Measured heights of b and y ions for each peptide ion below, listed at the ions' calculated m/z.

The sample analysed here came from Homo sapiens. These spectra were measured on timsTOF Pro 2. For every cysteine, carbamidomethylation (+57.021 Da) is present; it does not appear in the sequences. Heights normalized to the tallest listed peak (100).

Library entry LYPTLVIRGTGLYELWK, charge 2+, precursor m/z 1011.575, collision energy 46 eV
{"mz": 446.276, "int": 100} y3
{"mz": 575.319, "int": 75} y4
{"mz": 687.408, "int": 66} b6
{"mz": 956.593, "int": 42} b8
{"mz": 1013.614, "int": 57} b9
{"mz": 1434.810, "int": 28} y12

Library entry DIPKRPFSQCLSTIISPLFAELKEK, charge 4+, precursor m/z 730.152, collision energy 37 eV
{"mz": 276.155, "int": 30} y2
{"mz": 359.211, "int": 25} y6(2+)
{"mz": 404.250, "int": 23} y3
{"mz": 432.745, "int": 21} y7(2+)
{"mz": 489.287, "int": 25} y8(2+)
{"mz": 517.334, "int": 74} y4
{"mz": 537.813, "int": 100} y9(2+)
{"mz": 581.329, "int": 66} y10(2+)
{"mz": 610.367, "int": 22} b5
{"mz": 615.308, "int": 65} b10(2+)
{"mz": 646.377, "int": 27} y5
{"mz": 671.850, "int": 29} b11(2+)
{"mz": 715.366, "int": 32} b12(2+)
{"mz": 717.414, "int": 54} y6
{"mz": 765.890, "int": 40} b13(2+)
{"mz": 788.453, "int": 47} y14(2+)
{"mz": 822.432, "int": 39} b14(2+)
{"mz": 854.488, "int": 25} b7
{"mz": 864.483, "int": 54} y7
{"mz": 878.974, "int": 23} b15(2+)
{"mz": 922.490, "int": 25} b16(2+)
{"mz": 977.567, "int": 42} y8
{"mz": 1027.559, "int": 29} b18(2+)
{"mz": 1074.619, "int": 68} y9
{"mz": 1161.651, "int": 72} y10
{"mz": 1274.735, "int": 27} y11
{"mz": 1387.820, "int": 14} y12
{"mz": 1488.867, "int": 13} y13

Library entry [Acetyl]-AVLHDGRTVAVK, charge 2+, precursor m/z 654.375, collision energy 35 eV
{"mz": 246.181, "int": 55} y2
{"mz": 317.218, "int": 85} y3
{"mz": 416.287, "int": 100} y4
{"mz": 892.464, "int": 40} b8
{"mz": 991.532, "int": 27} b9
{"mz": 1062.569, "int": 12} b10
{"mz": 1095.627, "int": 92} y10
{"mz": 1161.637, "int": 11} b11

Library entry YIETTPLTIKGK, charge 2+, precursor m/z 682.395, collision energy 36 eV
{"mz": 277.155, "int": 53} b2
{"mz": 332.229, "int": 31} y3
{"mz": 406.197, "int": 37} b3
{"mz": 507.245, "int": 30} b4
{"mz": 546.361, "int": 52} y5
{"mz": 608.293, "int": 37} b5
{"mz": 756.498, "int": 90} y7
{"mz": 818.429, "int": 23} b7
{"mz": 857.545, "int": 45} y8
{"mz": 919.477, "int": 7} b8
{"mz": 958.593, "int": 100} y9
{"mz": 1087.636, "int": 53} y10
{"mz": 1160.656, "int": 20} b10
{"mz": 1200.720, "int": 15} y11

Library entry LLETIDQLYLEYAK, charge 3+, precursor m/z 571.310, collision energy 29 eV
{"mz": 227.175, "int": 85} b2
{"mz": 356.218, "int": 54} b3
{"mz": 381.213, "int": 47} y3
{"mz": 393.705, "int": 77} y6(2+)
{"mz": 457.266, "int": 71} b4
{"mz": 510.256, "int": 80} y4
{"mz": 570.350, "int": 87} b5
{"mz": 623.340, "int": 49} y5
{"mz": 685.377, "int": 53} b6
{"mz": 786.403, "int": 100} y6
{"mz": 813.435, "int": 28} b7
{"mz": 899.487, "int": 81} y7
{"mz": 926.519, "int": 19} b8
{"mz": 1142.573, "int": 59} y9